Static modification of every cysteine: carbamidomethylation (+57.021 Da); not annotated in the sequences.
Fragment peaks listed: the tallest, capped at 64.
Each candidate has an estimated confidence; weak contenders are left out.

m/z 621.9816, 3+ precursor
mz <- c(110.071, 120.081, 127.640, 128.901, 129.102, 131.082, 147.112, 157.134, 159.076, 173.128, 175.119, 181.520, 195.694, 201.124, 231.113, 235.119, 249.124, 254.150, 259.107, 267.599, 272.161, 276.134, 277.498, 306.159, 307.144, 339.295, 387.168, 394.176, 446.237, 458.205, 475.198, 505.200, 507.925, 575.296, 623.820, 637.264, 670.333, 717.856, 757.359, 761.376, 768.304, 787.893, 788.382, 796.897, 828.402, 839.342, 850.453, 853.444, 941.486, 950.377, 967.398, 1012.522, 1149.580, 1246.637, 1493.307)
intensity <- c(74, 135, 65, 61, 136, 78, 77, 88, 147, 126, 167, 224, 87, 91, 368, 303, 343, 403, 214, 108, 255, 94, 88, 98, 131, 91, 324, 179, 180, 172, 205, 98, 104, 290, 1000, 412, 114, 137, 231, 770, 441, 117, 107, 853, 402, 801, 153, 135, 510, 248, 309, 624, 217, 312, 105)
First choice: ASLASSTPHALASSHSPSR
Confidence in the match: almost certain
Monoisotopic mass: 1862.9235 Da
Backbone bonds with an ion: 13 of 18
From protein: Uncharacterized protein (TGME49_320160, S8GSI0)
Position in protein: 627-645
Species: Toxoplasma gondii
Ions assigned:
  110.071 imm H
  131.082 a2
  159.076 b2
  173.128 internal-SL-CO
  175.119 y1
  201.124 internal-SL
  235.119 internal-PH
  254.150 b3-H2O
  272.161 b3
  306.159 internal-PHA
  446.237 y4
  575.296 y11++
  623.820 y12++
  670.333 y6
  717.856 y14++
  757.359 y7
  761.376 y15++
  787.893 y16-H2O++
  788.382 y16-NH3++
  796.897 y16++
  828.402 y8
  853.444 y17++
  941.486 y9
  1012.522 y10
  1149.580 y11
  1246.637 y12
Further peaks fit a co-eluting peptide: EFQAMNESCK, charge 2, m/z 622.26; its peaks: y1 147.112, y2 307.144, y3 394.176, y5 637.264, y6 768.304, y7 839.342, y8 967.398

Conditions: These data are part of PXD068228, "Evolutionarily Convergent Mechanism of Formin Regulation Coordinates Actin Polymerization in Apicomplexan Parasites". This sample is of Toxoplasma gondii ME49 origin. Sample details: strain: ME49; extract: in-gel tryptic digest. Digested with trypsin. MS/MS acquired on Orbitrap Eclipse.